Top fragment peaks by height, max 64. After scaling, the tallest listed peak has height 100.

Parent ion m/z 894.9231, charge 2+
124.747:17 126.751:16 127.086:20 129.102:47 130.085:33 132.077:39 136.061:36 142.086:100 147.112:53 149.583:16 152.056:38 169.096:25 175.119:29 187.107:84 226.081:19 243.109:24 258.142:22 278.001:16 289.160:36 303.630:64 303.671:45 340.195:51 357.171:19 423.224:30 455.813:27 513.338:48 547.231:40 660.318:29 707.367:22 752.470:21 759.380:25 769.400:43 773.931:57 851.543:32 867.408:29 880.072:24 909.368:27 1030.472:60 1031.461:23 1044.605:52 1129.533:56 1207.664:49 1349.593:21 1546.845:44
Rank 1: K(+58.01)SSGEIVYC(+57.02)GQVFEK
Posterior probability: 0.75
Precursor neutral mass: 1787.832 Da
Peak annotations: 147.112 = y1, 423.224 = y3, 707.367 = y6, 867.408 = y7, 1030.472 = y8, 1129.533 = y9, 547.231 = b5, 660.318 = b6, 759.380 = b7, 129.102 = y1-H2O, 130.085 = y1-NH3, 258.142 = y2-H2O, 1349.593 = b12-NH3

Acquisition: Species listed for the study: Caenorhabditis elegans and Homo sapiens. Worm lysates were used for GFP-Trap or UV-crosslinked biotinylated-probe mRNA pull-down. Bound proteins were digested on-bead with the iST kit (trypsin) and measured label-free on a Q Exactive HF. The protein sample was treated with trypsin for digestion. Instrument and fragmentation method: Q Exactive HF, HCD.